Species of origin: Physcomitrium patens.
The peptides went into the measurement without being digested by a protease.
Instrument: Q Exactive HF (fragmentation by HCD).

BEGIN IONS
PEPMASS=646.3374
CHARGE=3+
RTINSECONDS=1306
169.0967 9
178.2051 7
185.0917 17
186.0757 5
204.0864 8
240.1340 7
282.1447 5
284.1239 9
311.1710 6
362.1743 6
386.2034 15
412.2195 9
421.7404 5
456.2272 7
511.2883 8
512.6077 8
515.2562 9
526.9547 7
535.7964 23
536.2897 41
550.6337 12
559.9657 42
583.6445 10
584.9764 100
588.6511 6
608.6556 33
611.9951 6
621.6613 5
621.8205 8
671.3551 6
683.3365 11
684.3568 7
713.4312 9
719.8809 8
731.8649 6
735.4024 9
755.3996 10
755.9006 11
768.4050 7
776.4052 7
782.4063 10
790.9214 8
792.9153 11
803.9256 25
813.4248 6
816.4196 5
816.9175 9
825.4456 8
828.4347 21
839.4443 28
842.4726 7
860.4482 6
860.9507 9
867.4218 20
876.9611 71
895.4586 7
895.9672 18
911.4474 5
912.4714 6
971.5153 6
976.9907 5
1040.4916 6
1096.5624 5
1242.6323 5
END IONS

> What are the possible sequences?
1. [+42.0106]-AAPADKVGDVEEKKAPAAAG | near certain

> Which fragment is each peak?
185.0917 → b2
240.1340 → internal-APA
282.1447 → b3
284.1239 → internal-PAD
311.1710 → internal-APAA
386.2034 → y5
412.2195 → internal-PADK
421.7404 → y9++
511.2883 → internal-PADKV
535.7964 → y11++
584.9764 → y18+++
608.6556 → y19+++
621.8205 → y13++
671.3551 → y14++
713.4312 → y8
735.4024 → y15++
776.4052 → b15++
792.9153 → y16++
816.4196 → b16-NH3++
816.9175 → b16-NH3++ 13C
825.4456 → y9-NH3
828.4347 → y17++
842.4726 → y9
860.4482 → b17++
860.9507 → b17++ 13C
867.4218 → b9
876.9611 → y18++
895.9672 → b18++
912.4714 → y19++
971.5153 → y10
1242.6323 → y13